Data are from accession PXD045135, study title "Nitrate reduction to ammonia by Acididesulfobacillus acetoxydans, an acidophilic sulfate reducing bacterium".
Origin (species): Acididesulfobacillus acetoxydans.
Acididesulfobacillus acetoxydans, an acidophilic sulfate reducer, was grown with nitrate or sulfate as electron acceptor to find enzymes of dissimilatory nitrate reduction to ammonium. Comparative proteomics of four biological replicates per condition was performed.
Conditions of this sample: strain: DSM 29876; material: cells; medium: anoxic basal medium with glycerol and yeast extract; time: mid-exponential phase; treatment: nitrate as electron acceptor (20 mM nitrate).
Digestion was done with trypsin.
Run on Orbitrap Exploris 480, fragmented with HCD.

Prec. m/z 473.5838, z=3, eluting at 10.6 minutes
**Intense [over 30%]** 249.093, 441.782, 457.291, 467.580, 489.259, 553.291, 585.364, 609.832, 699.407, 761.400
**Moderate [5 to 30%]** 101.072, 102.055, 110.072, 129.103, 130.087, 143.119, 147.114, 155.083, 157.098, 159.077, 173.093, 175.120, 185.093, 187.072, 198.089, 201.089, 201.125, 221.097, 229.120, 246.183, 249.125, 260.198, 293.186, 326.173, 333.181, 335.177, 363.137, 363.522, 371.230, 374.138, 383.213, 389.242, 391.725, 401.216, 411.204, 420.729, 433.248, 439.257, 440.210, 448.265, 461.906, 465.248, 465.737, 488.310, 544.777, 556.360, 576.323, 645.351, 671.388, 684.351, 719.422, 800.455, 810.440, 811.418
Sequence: EALQHRPWPER (99%)
Mass error: +5.7 ppm | Explained intensity: 25% | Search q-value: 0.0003
Marked peaks: 489.259 y_7(2+) | 467.580 prec-H2O(3+) | 553.291 y_8(2+) | 609.832 y_9(2+) | 175.120 y_1 | 684.351 y_5 | 420.729 y_6(2+) | 544.777 y_8-NH3(2+) | 173.093 a_2 | 401.216 y_3 | 101.072 Imm-Q | 645.351 y_10(2+) | 102.055 a_1 | 201.089 b_2 | 110.072 Imm-H
Likely interfering peptide: M(ox)TNPVELK, charge 2, m/z 474.25; its peaks: 147.114 y_1 | 249.093 b_2 | 260.198 y_2 | 363.137 b_3 | 389.242 y_3 | 488.310 y_4 | 585.364 y_5 | 699.407 y_6 | 800.455 y_7